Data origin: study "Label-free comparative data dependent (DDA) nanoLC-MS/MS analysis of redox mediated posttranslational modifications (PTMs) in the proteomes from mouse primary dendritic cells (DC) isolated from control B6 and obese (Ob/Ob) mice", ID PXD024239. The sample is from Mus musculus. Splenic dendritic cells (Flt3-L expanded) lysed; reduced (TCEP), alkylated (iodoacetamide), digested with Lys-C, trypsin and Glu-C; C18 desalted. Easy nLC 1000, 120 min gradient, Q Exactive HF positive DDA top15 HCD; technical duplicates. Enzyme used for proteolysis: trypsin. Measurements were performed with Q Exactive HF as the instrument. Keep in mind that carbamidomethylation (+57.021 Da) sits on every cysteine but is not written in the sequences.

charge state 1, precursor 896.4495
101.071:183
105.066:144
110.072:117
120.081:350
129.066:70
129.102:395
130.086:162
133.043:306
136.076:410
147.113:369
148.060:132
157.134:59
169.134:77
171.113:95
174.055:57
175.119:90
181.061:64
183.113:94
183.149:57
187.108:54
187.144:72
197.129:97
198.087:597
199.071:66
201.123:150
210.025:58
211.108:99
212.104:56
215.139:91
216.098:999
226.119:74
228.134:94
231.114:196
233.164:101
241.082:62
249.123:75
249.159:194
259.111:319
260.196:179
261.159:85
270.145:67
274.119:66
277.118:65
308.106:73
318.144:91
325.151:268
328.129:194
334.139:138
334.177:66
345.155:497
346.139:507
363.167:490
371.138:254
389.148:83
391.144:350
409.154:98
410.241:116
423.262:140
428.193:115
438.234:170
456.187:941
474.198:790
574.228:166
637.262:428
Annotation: y1 (147.113), y2 (260.196), y3 (423.262), b2 (259.111), b3 (346.139), b4 (474.198), b5 (637.262), y1-H2O (129.102), b4-H2O (456.187), a2 (231.114), a3 (318.144), internal FSQ-H2O (345.155), internal FSQ (363.167), immonium Q (101.071), immonium F (120.081), immonium Y (136.076)
What it could be:
1. [Gln->pyro-Glu]-QFSQYIK, 0.99
Mods: cyclisation to pyroglutamate on the N-terminus | Elemental formula: C43H61N9O12 | Monoisotopic mass: 895.4440 Da | Matched intensity: 48% | Cleavages seen: 5 of 6 | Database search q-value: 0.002 | Source protein: Large ribosomal subunit protein uL18 (Rpl5, P47962) | Precursor neutral mass: 895.442 Da | Order taken from the database: Q1-F2